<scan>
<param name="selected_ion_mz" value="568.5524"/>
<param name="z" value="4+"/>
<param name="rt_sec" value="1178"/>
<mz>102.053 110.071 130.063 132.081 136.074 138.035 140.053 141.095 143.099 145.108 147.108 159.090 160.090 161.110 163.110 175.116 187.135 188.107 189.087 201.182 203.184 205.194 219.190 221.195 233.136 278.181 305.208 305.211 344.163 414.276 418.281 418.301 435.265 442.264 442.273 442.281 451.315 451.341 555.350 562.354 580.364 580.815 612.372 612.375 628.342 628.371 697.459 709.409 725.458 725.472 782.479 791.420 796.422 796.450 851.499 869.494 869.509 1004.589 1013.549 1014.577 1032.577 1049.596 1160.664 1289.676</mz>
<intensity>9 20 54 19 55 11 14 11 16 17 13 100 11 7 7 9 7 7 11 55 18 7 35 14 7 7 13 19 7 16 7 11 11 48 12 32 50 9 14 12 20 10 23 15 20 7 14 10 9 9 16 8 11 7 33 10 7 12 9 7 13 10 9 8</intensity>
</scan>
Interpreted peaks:
ion	m/z
immonium E	102.053
immonium H	110.071
immonium Y	136.074
immonium W	159.090
b2^2	278.181
intact tag	305.211
a1	414.276
b6^2	435.265
b1	442.273
y1	451.315
b2	555.350
y2-H2O	562.354
y2	580.364
b8^2	580.815
b3	612.375
a4	697.459
y3	709.409
b4	725.458
b5	782.479
y4	796.422
b6-H2O	851.499
b6	869.509
b7-H2O	1014.577
b7	1032.577
b9	1289.676
Proposed peptide: (+304.21)-HLGIGSYQEWSEEK(+304.21)
Match probability: 99%
Modified residues: an iTRAQ 8-plex tag on the N-terminus and an iTRAQ 8-plex tag on K14 | Precursor mass error: +0.5 ppm | Explained intensity: 45% | Bonds covered: 13 of 13

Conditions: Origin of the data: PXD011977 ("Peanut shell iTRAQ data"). The sample was taken from Arachis hypogaea. Recorded for this sample: run type: fraction series; material: shell; extract: high-pH reversed-phase peptide fraction; itraq channels: mixed treatment conditions. For digestion, trypsin was used. The data come from TripleTOF 5600.